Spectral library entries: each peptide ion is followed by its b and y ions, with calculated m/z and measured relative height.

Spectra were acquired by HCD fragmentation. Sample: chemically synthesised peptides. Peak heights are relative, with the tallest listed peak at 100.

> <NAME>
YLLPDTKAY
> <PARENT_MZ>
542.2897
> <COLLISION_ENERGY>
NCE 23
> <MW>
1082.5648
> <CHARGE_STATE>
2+
#ProductMz,Intensity [%],label
182.0812,3,y1
277.1547,77,b2
347.6740,8,y6^2
390.2387,23,b3
404.2160,25,y7^2
482.2609,4,y4
597.2878,2,y5
694.3406,100,y6
807.4247,38,y7
902.4982,3,b8
920.5088,2,y8
END

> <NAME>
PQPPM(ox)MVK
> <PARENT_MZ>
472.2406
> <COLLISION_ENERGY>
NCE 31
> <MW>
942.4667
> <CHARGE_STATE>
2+
#ProductMz,Intensity [%],label
147.1128,7,y1
226.1186,63,b2
246.1812,2,y2
359.6850,10,y6^2
377.2217,2,y3
524.2571,3,y4
567.2595,3,b5
621.3099,12,y5
698.3000,2,b6
718.3626,100,y6
846.4212,2,y7
END

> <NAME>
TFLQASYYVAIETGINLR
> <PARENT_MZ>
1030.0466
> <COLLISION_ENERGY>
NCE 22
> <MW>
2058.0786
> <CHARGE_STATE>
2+
#ProductMz,Intensity [%],label
175.1190,9,y1
402.2459,17,y3
490.2660,14,b4
515.3300,11,y4
561.3031,14,b5
572.3515,33,y5
648.3351,13,b6
673.3992,43,y6
802.4418,90,y7
811.3985,9,b7
915.5258,56,y8
974.4618,17,b8
986.5629,100,y9
1073.5303,38,b9
1085.6313,50,y10
1144.5674,29,b10
1248.6947,58,y11
1411.7579,32,y12
1498.7900,40,y13
1569.8271,32,y14
END